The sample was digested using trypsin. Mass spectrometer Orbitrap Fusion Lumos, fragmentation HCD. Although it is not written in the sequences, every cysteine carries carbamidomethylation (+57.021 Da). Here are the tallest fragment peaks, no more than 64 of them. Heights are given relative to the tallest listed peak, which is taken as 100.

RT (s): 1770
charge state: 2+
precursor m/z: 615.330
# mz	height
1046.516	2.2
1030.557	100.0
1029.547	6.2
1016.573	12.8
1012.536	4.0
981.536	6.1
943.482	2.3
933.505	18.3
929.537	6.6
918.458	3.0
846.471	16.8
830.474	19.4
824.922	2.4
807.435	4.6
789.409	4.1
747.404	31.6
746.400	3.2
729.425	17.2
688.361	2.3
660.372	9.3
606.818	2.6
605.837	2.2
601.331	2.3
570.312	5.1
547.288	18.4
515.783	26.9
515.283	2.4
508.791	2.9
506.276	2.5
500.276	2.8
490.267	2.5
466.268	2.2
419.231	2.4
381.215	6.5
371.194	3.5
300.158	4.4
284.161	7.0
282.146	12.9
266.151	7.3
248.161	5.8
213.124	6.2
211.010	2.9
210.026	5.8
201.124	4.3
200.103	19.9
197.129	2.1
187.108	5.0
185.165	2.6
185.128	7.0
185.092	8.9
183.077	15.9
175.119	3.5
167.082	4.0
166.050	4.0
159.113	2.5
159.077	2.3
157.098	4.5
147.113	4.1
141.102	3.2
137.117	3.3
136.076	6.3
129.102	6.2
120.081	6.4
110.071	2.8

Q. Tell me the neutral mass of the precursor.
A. 1228.645 Da = 2 × (m/z − 1.00728).

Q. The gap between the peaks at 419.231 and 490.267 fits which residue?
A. Subtraction gives 71.036, which matches the residue mass of alanine (A) (71.037).

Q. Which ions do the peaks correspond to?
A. 136.076 = Y immonium, 157.098 = internal PS-CO, 159.113 = internal SV-CO, 167.082 = internal PS-H2O, 183.077 = b2-NH3+, 185.092 = internal PS, 185.128 = y1+, 187.108 = internal SV, 200.103 = b2+, 201.124 = internal SL, 266.151 = internal PSV-H2O, 284.161 = internal PSV, 371.194 = internal PSVS, 419.231 = y3+, 490.267 = y4+, 515.783 = y10++, 547.288 = y5+, 606.818 = prec-NH3++, 660.372 = y6+, 747.404 = y7+, 846.471 = y8+, 933.505 = y9+, 1030.557 = y10+

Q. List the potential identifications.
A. AQPSVSLGAAYR[+10.0083]
How sure: almost certain
Competing matches: none